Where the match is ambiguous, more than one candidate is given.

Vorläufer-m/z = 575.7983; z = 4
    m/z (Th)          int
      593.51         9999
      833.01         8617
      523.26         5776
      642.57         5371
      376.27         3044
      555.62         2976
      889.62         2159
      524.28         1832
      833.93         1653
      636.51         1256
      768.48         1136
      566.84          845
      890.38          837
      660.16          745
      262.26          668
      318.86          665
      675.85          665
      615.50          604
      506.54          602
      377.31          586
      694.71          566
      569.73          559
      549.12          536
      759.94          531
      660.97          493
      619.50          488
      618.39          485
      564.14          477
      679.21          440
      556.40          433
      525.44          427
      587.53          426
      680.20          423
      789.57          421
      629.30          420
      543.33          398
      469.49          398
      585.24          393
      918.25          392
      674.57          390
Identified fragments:
ion	m/z
y1 +K(+229.16)	376.27
y2 +F	523.26
y2^2+	262.26
y3 +I	636.51
y3^2+	318.86
b14^2+	768.48
b15^2+ +E	833.01
b15^3+	555.62
b16^2+ +I	889.62
b16^3+	593.51
b17^3+ +F	642.57
y3-H2O	618.39
y1 M+1	377.31
y2 M+1	524.28
Top candidate: STHEFLHEVPAASEEIFK(+229.16) - 90%
Formula: C102[13C]4H159N24[15N]O32
Monoisotopic mass: 2299.1688 Da
Bond coverage: 4 of 17
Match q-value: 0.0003
Measured neutral mass: 2299.164 Da

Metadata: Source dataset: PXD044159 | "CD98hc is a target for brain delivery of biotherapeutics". This sample is of Homo sapiens origin. Brain capillaries lysed in DDM buffer, sonicated, reduced/alkylated, TCA-precipitated, LysC/trypsin digested, TMT 10-plex labelled, pooled, high-pH reversed-phase fractionated into 8 fractions; LC-MS2/MS3 on Orbitrap Fusion. Proteins were subjected to digestion with trypsin. Acquisition details: instrument Orbitrap Fusion, fragmentation CID. Fragment masses are of low resolution, good to about 0.5 m/z.